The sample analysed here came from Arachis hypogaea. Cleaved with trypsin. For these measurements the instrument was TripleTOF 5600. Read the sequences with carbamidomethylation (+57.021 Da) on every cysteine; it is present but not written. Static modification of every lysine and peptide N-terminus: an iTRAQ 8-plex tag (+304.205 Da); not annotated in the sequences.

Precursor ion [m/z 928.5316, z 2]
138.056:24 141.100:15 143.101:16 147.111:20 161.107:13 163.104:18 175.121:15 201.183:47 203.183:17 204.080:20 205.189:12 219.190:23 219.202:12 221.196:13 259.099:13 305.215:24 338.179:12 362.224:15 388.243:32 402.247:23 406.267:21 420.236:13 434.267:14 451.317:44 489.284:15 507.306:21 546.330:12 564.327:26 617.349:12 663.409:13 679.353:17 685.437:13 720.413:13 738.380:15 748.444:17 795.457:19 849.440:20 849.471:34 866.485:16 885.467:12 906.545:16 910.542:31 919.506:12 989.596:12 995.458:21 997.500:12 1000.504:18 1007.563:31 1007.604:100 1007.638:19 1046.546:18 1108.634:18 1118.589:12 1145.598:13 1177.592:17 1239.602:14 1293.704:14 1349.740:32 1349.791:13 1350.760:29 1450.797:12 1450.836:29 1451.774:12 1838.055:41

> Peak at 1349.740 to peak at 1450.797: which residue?
With a residue mass of 101.048, threonine (T) matches the gap of 101.057.

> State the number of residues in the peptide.
16 residues in total.

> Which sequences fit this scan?
TTGPSTPPQGLLGLGR - almost certain, 99%

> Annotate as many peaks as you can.
175.121 (y1) | 305.215 (whole tag) | 402.247 (y4) | 406.267 (b1) | 507.306 (b2) | 564.327 (b3) | 685.437 (y7) | 849.471 (b6) | 910.542 (y9) | 1007.604 (y10) | 1108.634 (y11) | 1349.740 (y14) | 1450.797 (y15)

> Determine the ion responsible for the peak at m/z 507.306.
m/z 507.306 corresponds to b2, i.e. the first 2 residues (TT), charge 1+.